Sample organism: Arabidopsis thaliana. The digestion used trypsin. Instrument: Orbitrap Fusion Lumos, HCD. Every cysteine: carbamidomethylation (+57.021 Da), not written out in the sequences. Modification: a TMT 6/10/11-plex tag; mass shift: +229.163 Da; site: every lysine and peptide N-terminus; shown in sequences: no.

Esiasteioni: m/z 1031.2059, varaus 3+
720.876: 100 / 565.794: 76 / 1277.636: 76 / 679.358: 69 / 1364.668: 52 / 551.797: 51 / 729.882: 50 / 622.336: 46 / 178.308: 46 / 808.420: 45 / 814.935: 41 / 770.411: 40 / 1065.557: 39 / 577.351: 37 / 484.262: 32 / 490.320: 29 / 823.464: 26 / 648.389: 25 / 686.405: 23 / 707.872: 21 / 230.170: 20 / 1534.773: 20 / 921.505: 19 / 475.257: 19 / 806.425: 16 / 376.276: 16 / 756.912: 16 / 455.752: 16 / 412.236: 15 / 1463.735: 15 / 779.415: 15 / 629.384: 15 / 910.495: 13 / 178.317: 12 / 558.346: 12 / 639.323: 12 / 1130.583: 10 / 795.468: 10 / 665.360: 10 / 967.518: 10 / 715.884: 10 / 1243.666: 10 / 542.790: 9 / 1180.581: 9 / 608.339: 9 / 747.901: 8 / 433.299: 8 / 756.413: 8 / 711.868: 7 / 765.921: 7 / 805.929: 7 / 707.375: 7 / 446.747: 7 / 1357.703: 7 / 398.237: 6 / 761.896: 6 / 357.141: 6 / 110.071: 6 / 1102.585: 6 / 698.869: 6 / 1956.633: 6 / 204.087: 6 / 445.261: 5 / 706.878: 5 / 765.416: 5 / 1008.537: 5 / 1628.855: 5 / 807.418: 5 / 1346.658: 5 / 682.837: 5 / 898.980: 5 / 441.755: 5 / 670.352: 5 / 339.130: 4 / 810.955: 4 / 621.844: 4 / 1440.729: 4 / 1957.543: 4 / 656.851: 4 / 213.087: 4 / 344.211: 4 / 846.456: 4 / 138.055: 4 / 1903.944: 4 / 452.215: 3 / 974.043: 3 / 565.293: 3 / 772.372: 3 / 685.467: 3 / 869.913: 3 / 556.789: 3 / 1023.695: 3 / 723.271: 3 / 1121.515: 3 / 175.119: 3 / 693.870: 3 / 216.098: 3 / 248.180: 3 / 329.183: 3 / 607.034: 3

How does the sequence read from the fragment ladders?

The precursor m/z of 1031.2059 at charge 3+ translates to a neutral mass of 3090.596 Da.

y series (read from the C-terminus; start 19.018, water plus a proton):
y1 376.276: +357.258 = K(+229.16)
y2 433.299: +57.023 = G
y3 490.320: +57.021 = G
y4 577.351: +87.031 = S
y5 648.389: +71.038 = A
y6 808.420: +160.031 = C(+57.02)
y7 921.505: +113.085 = L/I
y8 1008.537: +87.032 = S
y9 1065.557: +57.020 = G
y10 1180.581: +115.024 = D
y11 1277.636: +97.055 = P
y12 1364.668: +87.032 = S
y13 1463.735: +99.067 = V
y14 1534.773: +71.038 = A
From the final y ion to the whole peptide (MH+): 1556.83 = a gap, not read here

b ions in order from the N-terminus, measured from a proton (1.007):
b1 344.211: +343.204 = N with the terminal +229.16
b2 445.261: +101.050 = T
b3 558.346: +113.085 = L/I
b4 629.384: +71.038 = A
b5 686.405: +57.021 = G
b6 823.464: +137.059 = H
b7 910.495: +87.031 = S
b8 967.518: +57.023 = G
b9 1130.583: +163.065 = Y
b10 1243.666: +113.083 = L/I
b11 1357.703: +114.037 = N
b(n) 1628.855: +271.152 = a gap, not read here

b 1357.703 plus y 1534.773 differs from the neutral mass plus two protons by 200.13 = a gap, perhaps L/I + S, or T + V

These steps get as far as NTLAGHSGYLN[gap 200.13]AVSPDGSLCASGGK, leaving the gaps open. Leu and Ile weigh the same, so both are written L.

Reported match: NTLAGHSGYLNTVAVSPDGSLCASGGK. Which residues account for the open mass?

200.13: TV, 200.116 by calculation
Total: 3090.581 Da calculated, 3090.596 Da from the precursor.

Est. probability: 0.99
Assigned peaks: 376.276 is y1, 433.299 is y2, 490.320 is y3, 577.351 is y4, 648.389 is y5, 808.420 is y6, 921.505 is y7, 1008.537 is y8, 1065.557 is y9, 1180.581 is y10, 1277.636 is y11, 639.323 is y11 2+, 1364.668 is y12, 682.837 is y12 2+, 1463.735 is y13, 1534.773 is y14, 344.211 is b1, 445.261 is b2, 558.346 is b3, 629.384 is b4, 686.405 is b5, 823.464 is b6, 412.236 is b6 2+, 910.495 is b7, 455.752 is b7 2+, 967.518 is b8, 484.262 is b8 2+, 1130.583 is b9, 565.794 is b9 2+, 1243.666 is b10, 622.336 is b10 2+, 1357.703 is b11, 679.358 is b11 2+, 729.882 is b12 2+, 779.415 is b13 2+, 1628.855 is b14, 814.935 is b14 2+, 1346.658 is y12-H2O, 446.747 is b7-H2O 2+, 475.257 is b8-H2O 2+, 556.789 is b9-H2O 2+, 670.352 is b11-H2O 2+, 720.876 is b12-H2O 2+, 770.411 is b13-H2O 2+, 805.929 is b14-H2O 2+, 898.980 is b16-H2O 2+, 795.468 is a6, 1102.585 is a9, 213.087 is int. PD, 216.098 is int. NT, 329.183 is int. LNT, 357.141 is int. SPDG, 110.071 is Imm-H, 230.170 is tag ion